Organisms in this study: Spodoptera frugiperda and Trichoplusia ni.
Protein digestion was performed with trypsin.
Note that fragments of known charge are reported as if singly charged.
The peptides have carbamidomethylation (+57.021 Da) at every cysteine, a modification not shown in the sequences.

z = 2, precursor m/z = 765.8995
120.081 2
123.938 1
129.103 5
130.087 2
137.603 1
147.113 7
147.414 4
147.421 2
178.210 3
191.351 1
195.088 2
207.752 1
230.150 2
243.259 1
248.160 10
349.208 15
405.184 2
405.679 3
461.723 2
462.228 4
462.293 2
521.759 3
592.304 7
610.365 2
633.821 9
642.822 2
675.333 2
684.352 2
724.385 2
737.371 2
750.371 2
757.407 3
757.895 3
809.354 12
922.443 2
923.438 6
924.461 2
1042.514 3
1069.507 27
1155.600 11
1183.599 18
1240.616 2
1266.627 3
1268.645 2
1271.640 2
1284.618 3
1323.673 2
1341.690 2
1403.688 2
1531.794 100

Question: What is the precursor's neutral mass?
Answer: Take the m/z, subtract 1.00728, multiply what remains by 2, and you get 1529.784 Da.

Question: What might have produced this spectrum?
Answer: HGLDRDDIFITTK - 99%

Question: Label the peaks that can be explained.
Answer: imm F (120.08), y1-H2O (129.10), y1-NH3 (130.09), y1 (147.11), b2 (195.09), y2-H2O (230.15), y2 (248.16), y3 (349.21), b7++ (405.18), b8++ (461.72), y4 (462.29), b7 (809.35), b8 (922.44), b9 (1069.51)

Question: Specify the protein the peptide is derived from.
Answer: Uncharacterized protein LOC113495977 (LOC113495977, A0A7E5VRM7, Trichoplusia ni), residues 76 to 88.

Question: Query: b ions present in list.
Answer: b2, b7, b8 and b9.

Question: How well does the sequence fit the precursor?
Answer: That is an error of +0.4 ppm, since the calculated m/z is 765.8992.